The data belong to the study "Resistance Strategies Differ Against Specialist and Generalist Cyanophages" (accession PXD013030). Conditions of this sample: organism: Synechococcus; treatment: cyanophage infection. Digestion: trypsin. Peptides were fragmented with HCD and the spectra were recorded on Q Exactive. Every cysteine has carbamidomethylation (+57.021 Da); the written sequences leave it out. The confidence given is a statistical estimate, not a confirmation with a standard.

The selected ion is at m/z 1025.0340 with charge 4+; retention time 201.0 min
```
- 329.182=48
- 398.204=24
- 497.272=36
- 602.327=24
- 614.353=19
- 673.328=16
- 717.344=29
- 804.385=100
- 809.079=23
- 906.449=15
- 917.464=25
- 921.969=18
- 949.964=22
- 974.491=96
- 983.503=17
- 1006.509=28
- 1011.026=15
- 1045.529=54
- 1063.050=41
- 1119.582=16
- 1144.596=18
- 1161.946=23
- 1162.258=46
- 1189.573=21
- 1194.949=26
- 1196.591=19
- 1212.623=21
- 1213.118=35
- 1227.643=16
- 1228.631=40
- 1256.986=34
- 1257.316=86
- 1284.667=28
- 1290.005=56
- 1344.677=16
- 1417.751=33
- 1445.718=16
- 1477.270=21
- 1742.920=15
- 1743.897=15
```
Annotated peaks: 602.327 [y5] | 804.385 [y7 +SD] | 917.464 [y8 +I] | 974.491 [y9 +G] | 1045.529 [y10 +A] | 1144.596 [y11 +V] | 1344.677 [y13 +AE] | 1445.718 [y14 +T] | 949.964 [y18 2+] | 1006.509 [y19 2+ +I] | 1063.050 [y20 2+ +L] | 1119.582 [y21 2+ +I] | 1417.751 [y27 2+] | 1194.949 [y33 3+] | 1256.986 [y35 3+ +SV] | 1290.005 [y36 3+ +V] | 329.182 [b3 +TQV] | 614.353 [b6 +SVV] | 1477.270 [b27 2+] | 398.204 [b4-H2O] | 497.272 [b5-H2O] | 921.969 [b17-NH3 2+] | 1257.316 [y35 3+ isotope]
What it could be: {"TQVSVVYENDKPVAIDTILISTQHTAEVAGISDEQGIR": "99%"}
Elemental formula: C177H290N48O63
Theoretical neutral mass: 4096.0964 Da
Matched intensity: 68%
Observed mass: 4096.107 Da
Residues whose order the peaks leave open: T1-Q2, S4-V5, Y7-K11, P12-T17, S21-H24, A26-E27, S32-D33, E34-R38